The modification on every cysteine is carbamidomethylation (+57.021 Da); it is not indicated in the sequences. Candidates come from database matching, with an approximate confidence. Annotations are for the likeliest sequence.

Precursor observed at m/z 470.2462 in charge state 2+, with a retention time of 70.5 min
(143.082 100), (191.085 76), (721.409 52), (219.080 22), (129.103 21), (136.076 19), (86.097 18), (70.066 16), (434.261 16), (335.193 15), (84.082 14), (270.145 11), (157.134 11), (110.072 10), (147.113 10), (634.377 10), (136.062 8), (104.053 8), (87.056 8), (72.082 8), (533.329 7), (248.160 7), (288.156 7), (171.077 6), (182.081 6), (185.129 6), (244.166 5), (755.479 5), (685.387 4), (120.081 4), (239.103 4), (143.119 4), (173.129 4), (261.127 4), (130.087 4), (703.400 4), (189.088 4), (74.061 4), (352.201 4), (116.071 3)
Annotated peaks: 147.113 -> y1 +K | 248.160 -> y2 +T | 335.193 -> y3 +S | 434.261 -> y4 +V | 533.329 -> y5 +V | 634.377 -> y6 +T | 721.409 -> y7 +S | 219.080 -> b2 +SM | 129.103 -> y1-H2O | 130.087 -> y1-NH3 | 703.400 -> y7-H2O | 352.201 -> y7-H2O++ | 191.085 -> a2 | 171.077 -> ST-H2O internal | 189.088 -> ST internal | 270.145 -> STV-H2O internal | 288.156 -> STV internal | 72.082 -> imm. V | 74.061 -> imm. T | 84.082 -> imm. K-NH3 | 104.053 -> imm. M
Putative peptide: SMSTVVSTK
Est. probability: 0.99
Modified residues: none
Theoretical neutral mass: 938.4743 Da
Mass error: +3.8 ppm
Intensity explained: 56%
From protein: Rapamycin-insensitive companion of mTOR (RICTOR, Q6R327)
Location: 1254-1262
Residues the ladder does not order: S1-M2

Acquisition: In terms of species, the sample is from Homo sapiens. Fragmentation technique: HCD.